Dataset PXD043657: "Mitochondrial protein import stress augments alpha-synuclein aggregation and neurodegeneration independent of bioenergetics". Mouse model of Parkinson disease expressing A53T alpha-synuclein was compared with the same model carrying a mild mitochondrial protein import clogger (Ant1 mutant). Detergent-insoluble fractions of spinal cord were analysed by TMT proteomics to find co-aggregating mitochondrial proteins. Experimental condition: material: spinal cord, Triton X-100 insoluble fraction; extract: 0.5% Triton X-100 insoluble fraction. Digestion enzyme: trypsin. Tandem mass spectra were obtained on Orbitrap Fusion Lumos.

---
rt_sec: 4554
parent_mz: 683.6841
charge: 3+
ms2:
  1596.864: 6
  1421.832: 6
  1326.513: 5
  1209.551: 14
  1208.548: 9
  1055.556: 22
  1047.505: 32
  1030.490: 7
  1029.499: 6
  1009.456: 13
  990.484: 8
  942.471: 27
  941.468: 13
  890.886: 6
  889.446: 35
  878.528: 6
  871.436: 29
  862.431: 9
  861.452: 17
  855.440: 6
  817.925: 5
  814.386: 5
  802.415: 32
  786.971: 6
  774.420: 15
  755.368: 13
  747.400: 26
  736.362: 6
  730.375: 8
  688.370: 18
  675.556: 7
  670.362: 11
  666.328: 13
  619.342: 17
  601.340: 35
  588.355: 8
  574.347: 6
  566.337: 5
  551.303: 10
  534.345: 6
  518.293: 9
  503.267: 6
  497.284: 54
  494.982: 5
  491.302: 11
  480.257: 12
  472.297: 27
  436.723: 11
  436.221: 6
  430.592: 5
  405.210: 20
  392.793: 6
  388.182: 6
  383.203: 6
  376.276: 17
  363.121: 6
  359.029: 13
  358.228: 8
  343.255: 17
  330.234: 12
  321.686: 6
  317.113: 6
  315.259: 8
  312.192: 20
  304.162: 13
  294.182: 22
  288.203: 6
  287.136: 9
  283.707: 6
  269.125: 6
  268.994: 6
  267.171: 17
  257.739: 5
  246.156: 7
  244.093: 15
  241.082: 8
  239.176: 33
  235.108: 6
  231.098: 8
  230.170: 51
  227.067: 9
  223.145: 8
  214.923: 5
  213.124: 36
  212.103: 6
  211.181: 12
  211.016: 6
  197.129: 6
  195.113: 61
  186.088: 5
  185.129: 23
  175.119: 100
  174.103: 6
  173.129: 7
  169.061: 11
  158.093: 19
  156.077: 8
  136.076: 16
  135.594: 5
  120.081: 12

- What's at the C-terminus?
  That is arginine (R).

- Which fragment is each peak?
  158.093 y1-NH3 | 175.119 y1 | 230.170 whole tag | 287.136 y2-NH3 | 304.162 y2 | 315.259 a1 | 343.255 b1 | 388.182 y3-NH3 | 405.210 y3 | 472.297 b2 | 518.293 y4 | 601.340 b3 | 619.342 y5 | 670.362 b4-H2O | 688.370 b4 | 730.375 y6-NH3 | 747.400 y6 | 774.420 a5 | 802.415 b5 | 861.452 a6 | 862.431 y7 | 871.436 b6-H2O | 889.446 b6 | 990.484 y8 | 1029.499 y9-H2O | 1030.490 y9-NH3 | 1047.505 y9

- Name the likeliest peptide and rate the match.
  {"[TMT6plex]-LEESNSIGQDQTLTER": "99%"}

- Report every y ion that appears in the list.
  y1, y2, y3, y4, y5, y6, y7, y8 and y9.

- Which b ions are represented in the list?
  b1, b2, b3, b4, b5 and b6.

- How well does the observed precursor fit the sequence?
  We calculate m/z 683.6814, so the error is +3.9 ppm.

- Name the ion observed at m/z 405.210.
  m/z: 405.210 | Ion: y3 | Description: the last 3 residues (TER), charge 1+